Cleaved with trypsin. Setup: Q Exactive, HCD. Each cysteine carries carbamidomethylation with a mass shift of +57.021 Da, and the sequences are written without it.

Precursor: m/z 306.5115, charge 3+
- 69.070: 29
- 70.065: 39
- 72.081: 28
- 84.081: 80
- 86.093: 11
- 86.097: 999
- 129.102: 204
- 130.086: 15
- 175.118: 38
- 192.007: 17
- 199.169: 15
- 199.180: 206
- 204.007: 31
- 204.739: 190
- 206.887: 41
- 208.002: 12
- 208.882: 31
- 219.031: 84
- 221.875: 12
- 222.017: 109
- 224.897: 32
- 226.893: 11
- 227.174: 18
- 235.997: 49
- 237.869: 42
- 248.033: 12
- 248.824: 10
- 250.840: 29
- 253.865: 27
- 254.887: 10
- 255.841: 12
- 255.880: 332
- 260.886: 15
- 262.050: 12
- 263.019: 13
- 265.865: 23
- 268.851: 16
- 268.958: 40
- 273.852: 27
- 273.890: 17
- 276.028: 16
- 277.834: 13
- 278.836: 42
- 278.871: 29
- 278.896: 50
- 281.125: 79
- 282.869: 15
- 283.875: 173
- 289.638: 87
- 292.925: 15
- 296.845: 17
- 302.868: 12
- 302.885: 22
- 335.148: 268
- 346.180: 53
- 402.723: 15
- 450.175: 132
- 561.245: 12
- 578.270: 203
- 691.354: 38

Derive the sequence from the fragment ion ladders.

Precursor record: m/z 306.5115 | charge 3+ | neutral mass 916.513 Da.

Reading the y ions from the C-terminus, with water plus a proton (19.018) as the start:
y1 175.118: +156.100 = R
y2 335.148: +160.030 = C(+57.02)
y3 450.175: +115.027 = D
y4 578.270: +128.095 = K
y5 691.354: +113.084 = L/I
Delta mass, final y ion to intact peptide (MH+): 226.17 = tentatively L/I + L/I

Together the steps give [226.17 Da]LKDCR, with each open stretch written as its mass. Any L could be I.

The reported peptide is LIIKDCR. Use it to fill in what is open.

226.17: LI, 226.168 by calculation
Its calculated mass is 916.516 Da, and the precursor gives 916.513.

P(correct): 0.99
Peak labels: y1 +R at 175.118, y2 +C at 335.148, y3 +D at 450.175, y4 +K at 578.270, y4++ at 289.638, y5 +I at 691.354, y5++ at 346.180, y6++ +I at 402.723, b2 +LI at 227.174, y4-NH3 at 561.245, y4-NH3++ at 281.125, a2 at 199.180, immonium K-NH3 at 84.081, immonium L/I at 86.097